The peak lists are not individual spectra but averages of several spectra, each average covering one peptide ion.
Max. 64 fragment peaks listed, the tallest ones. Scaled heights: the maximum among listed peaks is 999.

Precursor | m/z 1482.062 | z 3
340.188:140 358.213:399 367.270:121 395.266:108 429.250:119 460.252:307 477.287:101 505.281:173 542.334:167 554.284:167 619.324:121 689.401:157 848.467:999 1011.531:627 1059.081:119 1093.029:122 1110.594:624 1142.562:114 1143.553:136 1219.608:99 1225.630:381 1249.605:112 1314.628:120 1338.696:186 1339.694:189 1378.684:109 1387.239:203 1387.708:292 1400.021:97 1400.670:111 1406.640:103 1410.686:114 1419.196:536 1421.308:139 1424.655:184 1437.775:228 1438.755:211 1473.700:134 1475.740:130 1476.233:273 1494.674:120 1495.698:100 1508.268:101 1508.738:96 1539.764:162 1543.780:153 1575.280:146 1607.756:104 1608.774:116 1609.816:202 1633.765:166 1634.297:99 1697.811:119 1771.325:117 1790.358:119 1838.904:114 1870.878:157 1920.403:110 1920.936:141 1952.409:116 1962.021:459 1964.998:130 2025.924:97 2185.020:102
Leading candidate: IAPIFFNTM[+15.9949]EDAGALPIEVDVSNLNM[+15.9949]GDVIDVYPYKGEVR (90%)
Calculated monoisotopic mass: 4443.1654 Da
Matched intensity: 68%
From protein: Aconitate hydratase B (acnB, P36683)
Residues: 278-317
Organism: Escherichia coli
Annotation: PIE internal = 340.188, PIF internal = 358.213, a4+ = 367.270, b4+ = 395.266, APIF internal = 429.250, y4+ = 460.252, PIFF internal = 505.281, b5+ = 542.334, PIEVD internal = 554.284, PIFFN internal = 619.324, b6+ = 689.401, y7+ = 848.467, y8+ = 1011.531, y19++ = 1093.029, y9+ = 1110.594, y20++ = 1142.562, y10+ = 1225.630, y22++ = 1249.605, y11+ = 1338.696, y11+ iso1 = 1339.694, b13-NH3+ = 1406.640, y25-NH3++ = 1410.686, y25++ = 1419.196, y12+ = 1437.775, y12+ iso1 = 1438.755, y26++ = 1475.740, y26++ iso1 = 1476.233, b14+ = 1494.674, b14+ iso1 = 1495.698, y28++ = 1539.764, b15-CH4SO+ = 1543.780, y29++ = 1575.280, b15+ = 1607.756, b15+ iso1 = 1608.774, y14+ = 1609.816, y16+ = 1870.878, y19+ = 2185.020

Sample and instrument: The analysed material came from Escherichia coli. Fragmentation was done with HCD.